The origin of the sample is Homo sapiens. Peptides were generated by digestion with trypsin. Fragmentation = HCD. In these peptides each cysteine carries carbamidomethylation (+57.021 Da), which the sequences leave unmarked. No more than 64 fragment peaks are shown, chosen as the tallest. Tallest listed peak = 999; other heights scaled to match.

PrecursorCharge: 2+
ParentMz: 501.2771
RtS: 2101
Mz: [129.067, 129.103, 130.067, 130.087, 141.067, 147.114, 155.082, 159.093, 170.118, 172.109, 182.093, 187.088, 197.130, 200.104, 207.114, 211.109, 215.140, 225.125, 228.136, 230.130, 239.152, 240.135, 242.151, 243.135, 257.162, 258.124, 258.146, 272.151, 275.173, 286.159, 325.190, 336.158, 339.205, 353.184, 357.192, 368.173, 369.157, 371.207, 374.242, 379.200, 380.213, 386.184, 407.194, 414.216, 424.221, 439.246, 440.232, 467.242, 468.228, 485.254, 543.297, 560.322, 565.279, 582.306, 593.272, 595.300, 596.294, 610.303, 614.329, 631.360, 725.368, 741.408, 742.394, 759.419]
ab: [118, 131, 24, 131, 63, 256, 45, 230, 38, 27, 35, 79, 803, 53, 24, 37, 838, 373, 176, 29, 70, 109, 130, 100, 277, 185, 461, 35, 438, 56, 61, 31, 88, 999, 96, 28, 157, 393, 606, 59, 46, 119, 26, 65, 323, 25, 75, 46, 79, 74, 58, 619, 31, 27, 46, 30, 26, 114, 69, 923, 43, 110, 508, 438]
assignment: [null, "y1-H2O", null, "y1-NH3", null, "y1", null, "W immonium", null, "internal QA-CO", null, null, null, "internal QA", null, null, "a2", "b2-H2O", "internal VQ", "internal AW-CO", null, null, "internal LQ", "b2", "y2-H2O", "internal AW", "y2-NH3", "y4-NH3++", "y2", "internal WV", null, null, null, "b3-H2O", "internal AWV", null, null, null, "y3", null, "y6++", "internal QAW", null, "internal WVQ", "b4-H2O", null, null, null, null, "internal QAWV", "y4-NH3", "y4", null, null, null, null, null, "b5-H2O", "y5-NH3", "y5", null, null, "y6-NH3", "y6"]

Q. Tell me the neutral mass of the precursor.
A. The calculation (m/z − 1.00728) × 2 returns 1000.540 Da.

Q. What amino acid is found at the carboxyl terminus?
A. The residue is lysine (K).

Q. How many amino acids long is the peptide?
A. Length: 8 residues.

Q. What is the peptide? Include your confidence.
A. {"ELQAWVQK": "firm"}

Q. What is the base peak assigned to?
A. That peak, m/z 353.184, is b3-H2O: the first 3 residues (ELQ), charge 1+ after loss of water.

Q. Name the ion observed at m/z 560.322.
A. m/z: 560.322 | Ion: y4 | Description: the last 4 residues (WVQK), charge 1+